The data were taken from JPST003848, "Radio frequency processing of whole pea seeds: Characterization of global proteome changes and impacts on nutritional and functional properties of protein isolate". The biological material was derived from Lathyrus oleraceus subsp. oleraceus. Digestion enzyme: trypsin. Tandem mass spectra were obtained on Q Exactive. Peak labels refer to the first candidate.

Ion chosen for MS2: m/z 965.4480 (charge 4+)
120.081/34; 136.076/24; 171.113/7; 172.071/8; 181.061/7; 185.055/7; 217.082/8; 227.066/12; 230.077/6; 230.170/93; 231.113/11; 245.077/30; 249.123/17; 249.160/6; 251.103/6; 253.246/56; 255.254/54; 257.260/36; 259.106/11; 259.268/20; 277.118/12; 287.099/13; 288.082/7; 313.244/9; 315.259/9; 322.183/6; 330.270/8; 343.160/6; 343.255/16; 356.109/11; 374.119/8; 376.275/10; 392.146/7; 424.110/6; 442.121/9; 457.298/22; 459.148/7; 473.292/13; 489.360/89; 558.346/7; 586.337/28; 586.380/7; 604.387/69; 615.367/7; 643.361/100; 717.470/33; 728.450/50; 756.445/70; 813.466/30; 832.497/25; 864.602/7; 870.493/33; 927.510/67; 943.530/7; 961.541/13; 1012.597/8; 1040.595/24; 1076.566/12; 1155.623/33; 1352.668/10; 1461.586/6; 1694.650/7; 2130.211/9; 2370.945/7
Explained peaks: 120.081 immonium F | 136.076 immonium Y | 171.113 internal GI | 172.071 internal GN | 217.082 internal DE-CO | 227.066 internal DE-H2O | 230.077 internal ND | 230.170 cleaved tag | 245.077 internal DE | 249.123 internal EF-CO | 259.106 internal EF-H2O | 277.118 internal EF | 287.099 internal DGN | 288.082 internal DDG | 315.259 a(1) | 343.160 internal GGLD | 343.255 b(1) | 356.109 internal DEE-H2O | 374.119 internal DEE | 392.146 internal FED | 457.298 b(2) | 473.292 internal DK(+229.16) | 489.360 y(2) | 558.346 a(3) | 586.337 b(3) | 586.380 y(3)-H2O | 604.387 y(3) | 615.367 a(4) | 643.361 b(4) | 717.470 y(4) | 728.450 a(5) | 756.445 b(5) | 813.466 b(6) | 832.497 y(5) | 870.493 b(7) | 927.510 b(8) | 943.530 y(6)-H2O | 961.541 y(6) | 1012.597 a(9) | 1040.595 b(9) | 1076.566 y(7) | 1155.623 b(10) | 1352.668 y(9)
Interpretation: (+229.16)-LNEGIGGGLDEEDDGDGNDYIEFEDEDIDK(+229.16)I - 99%
Monoisotopic mass: 3857.7533 Da
Error: +2.5 ppm
Cleavages seen: 17 of 30
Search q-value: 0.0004
Organism: Pisum sativum